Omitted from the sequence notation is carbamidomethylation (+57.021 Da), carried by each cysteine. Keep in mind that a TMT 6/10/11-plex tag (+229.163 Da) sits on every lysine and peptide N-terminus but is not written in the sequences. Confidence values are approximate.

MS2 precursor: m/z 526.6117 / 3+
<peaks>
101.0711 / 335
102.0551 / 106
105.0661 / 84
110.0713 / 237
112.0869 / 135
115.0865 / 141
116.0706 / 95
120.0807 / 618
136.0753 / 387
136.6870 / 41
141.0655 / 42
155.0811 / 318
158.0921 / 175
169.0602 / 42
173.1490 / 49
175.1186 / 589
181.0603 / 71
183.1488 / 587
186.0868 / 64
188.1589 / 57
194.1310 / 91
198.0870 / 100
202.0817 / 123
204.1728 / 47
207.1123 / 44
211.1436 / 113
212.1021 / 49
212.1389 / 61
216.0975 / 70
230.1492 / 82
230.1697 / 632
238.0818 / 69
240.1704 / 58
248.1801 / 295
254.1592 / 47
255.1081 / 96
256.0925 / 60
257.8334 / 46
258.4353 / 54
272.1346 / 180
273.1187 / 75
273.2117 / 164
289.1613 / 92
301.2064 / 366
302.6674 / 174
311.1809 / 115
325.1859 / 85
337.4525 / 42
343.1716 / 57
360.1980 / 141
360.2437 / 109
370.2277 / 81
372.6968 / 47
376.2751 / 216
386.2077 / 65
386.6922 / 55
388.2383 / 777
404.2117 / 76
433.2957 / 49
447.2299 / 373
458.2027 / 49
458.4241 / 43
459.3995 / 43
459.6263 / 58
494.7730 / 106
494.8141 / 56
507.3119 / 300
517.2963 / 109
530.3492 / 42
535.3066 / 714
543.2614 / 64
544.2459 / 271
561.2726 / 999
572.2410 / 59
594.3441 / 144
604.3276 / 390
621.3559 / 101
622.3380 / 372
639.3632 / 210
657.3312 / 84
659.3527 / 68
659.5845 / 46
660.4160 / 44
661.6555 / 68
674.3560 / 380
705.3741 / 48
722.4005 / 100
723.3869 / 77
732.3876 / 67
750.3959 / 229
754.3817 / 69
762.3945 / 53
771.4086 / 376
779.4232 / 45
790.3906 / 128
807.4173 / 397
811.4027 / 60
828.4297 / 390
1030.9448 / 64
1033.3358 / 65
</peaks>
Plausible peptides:
1. ASFSQGPINSANR 99%
Modifications: only the fixed ones | Calculated monoisotopic mass: 1576.8161 Da | Explained intensity: 73% | Protein's organism: Mus musculus | Observed mass: 1576.813 Da | Residues whose order the peaks leave open: none
Identified fragments: imm. Q 101.0711, imm. R-17 112.0869, imm. F 120.0807, internal-GP 155.0811, y1-17 158.0921, y1 175.1186, internal-PI-28 183.1488, internal-QG 186.0868, internal-SQ-18 198.0870, internal-NS 202.0817, internal-PI 211.1436, internal-SQ 216.0975, intact tag 230.1697, internal-SQG-18 255.1081, y2-17 272.1346, internal-SQG 273.1187, a1 273.2117, y2 289.1613, b1 301.2064, internal-PIN 325.1859, y3-17 343.1716, y3 360.1980, a2 360.2437, b2-18 370.2277, y7^2 386.2077, b2 388.2383, y4 447.2299, a3 507.3119, b3-18 517.2963, b3 535.3066, y5-18 543.2614, y5-17 544.2459, y5 561.2726, a4 594.3441, b4-18 604.3276, b4 622.3380, y6-17 657.3312, y6 674.3560, a5 722.4005, b5-18 732.3876, b5 750.3959, y7-17 754.3817, y7 771.4086, a6 779.4232, b6-17 790.3906, b6 807.4173, y8-17 811.4027, y8 828.4297

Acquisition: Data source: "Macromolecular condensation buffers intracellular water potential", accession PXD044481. The sample material stems from Mus musculus. Conditions of this sample: material: primary lung fibroblasts; tmt channels: control, hypoosmotic, hyperosmotic, low temperature, high temperature (duplicates) mixed in one run. Digestion: trypsin. Run on Q Exactive, fragmented with HCD.